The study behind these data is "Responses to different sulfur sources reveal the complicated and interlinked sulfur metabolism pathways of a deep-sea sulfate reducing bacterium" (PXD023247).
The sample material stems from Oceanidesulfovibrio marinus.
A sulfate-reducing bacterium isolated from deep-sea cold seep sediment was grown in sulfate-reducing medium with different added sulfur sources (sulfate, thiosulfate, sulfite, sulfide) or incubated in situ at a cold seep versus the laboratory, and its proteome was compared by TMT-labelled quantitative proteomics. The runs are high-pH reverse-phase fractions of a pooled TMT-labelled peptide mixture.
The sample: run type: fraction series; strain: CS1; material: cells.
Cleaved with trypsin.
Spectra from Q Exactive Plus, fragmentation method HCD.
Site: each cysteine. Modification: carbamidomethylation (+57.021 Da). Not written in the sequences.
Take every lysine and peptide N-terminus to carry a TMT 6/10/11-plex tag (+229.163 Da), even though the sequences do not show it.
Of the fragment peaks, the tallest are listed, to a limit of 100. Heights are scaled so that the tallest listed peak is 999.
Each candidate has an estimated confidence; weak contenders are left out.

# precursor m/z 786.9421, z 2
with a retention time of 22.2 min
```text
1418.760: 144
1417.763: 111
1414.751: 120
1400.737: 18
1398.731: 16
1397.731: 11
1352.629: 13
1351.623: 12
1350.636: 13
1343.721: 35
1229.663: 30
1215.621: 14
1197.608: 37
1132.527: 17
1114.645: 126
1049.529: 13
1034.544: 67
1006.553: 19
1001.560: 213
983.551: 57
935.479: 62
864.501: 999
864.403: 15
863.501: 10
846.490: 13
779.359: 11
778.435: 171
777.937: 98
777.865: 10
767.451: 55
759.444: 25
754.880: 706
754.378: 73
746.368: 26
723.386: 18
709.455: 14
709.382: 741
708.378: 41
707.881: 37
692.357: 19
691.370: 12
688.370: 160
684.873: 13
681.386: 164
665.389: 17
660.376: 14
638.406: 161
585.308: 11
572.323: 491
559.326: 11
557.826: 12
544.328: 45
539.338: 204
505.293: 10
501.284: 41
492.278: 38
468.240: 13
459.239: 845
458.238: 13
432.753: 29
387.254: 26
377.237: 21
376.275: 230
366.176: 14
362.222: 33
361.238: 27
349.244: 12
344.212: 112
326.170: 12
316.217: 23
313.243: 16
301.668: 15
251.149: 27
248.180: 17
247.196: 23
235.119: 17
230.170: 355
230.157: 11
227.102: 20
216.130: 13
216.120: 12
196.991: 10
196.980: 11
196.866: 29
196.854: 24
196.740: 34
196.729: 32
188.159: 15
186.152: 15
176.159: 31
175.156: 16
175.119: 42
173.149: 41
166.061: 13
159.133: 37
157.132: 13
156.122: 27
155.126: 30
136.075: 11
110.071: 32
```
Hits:
1. NDIHPEVYK	very high
Calculated mass: 1571.8713 Da
Precursor mass error: -1.1 ppm
Backbone bonds with an ion: 8 of 8
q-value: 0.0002
Protein match: Large ribosomal subunit protein bL31 (rpmE, A0A6P1ZBY8)
Protein positions: 3-11
Taxon: Oceanidesulfovibrio marinus
Stretches of unproven order: none
Peak identities: imm. H (110.071); imm. Y (136.075); internal-PE (227.102); tag ion (230.170); internal-HP (235.119); internal-IH (251.149); a1 (316.217); internal-PEV (326.170); b1 (344.212); internal-DIH (366.176); y1 (376.275); y5++ (432.753); b2 (459.239); b6++ (468.240); y6-H2O++ (492.278); y6++ (501.284); y2 (539.338); a3 (544.328); y7++ (557.826); b3 (572.323); y3 (638.406); a4 (681.386); b4-H2O (691.370); b4-NH3 (692.357); b4 (709.382); y4 (767.451); parent-H2O++ (777.937); parent-NH3++ (778.435); y5-H2O (846.490); y5 (864.501); b6 (935.479); y6-H2O (983.551); y6 (1001.560); a7 (1006.553); b7 (1034.544); y7 (1114.645); b8 (1197.608); y8 (1229.663)